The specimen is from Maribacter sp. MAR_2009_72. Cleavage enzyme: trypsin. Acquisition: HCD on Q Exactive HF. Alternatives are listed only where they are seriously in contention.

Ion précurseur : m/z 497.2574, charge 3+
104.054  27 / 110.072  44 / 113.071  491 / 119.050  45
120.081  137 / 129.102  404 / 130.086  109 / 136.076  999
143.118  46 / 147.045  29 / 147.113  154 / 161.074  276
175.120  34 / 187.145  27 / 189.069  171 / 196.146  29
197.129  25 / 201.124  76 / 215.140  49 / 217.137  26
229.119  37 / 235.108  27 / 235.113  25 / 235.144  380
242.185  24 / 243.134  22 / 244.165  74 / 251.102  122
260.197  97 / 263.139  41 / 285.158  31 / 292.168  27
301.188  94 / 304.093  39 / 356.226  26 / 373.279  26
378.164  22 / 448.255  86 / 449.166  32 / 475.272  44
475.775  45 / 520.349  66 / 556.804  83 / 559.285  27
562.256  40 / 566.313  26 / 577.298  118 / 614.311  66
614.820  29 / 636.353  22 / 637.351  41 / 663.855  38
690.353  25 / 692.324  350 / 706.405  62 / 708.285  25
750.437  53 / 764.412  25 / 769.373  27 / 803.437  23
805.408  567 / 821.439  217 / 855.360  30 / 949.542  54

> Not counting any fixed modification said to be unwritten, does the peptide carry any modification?
Modifications to report: none.

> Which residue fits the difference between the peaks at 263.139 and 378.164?
Between the peaks lies a gap of 115.025, matching aspartate (D), for which the residue mass is 115.027.

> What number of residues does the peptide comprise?
12 residues long.

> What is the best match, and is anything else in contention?
YVDYKDADFLLK
Conf.: firm

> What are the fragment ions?
147.113: y1 +K, 260.197: y2 +L, 373.279: y3 +L, 187.145: y3^2, 520.349: y4 +F, 706.405: y6 +AD, 821.439: y7 +D, 949.542: y8 +K, 475.272: y8^2, 556.804: y9^2 +Y, 614.311: y10^2 +D, 663.855: y11^2 +V, 263.139: b2 +YV, 378.164: b3 +D, 129.102: y1-H2O, 130.086: y1-NH3, 242.185: y2-H2O, 803.437: y7-H2O, 235.144: a2, 292.168: int(YK), 449.166: int(DADF), 120.081: imm F, 136.076: imm Y, 475.775: y8^2 iso1
Likely also present: GMLDEFGPK (2+, m/z 497.24): 189.069: b2, 244.165: y2, 301.188: y3, 448.255: y4, 577.298: y5, 692.324: y6, 805.408: y7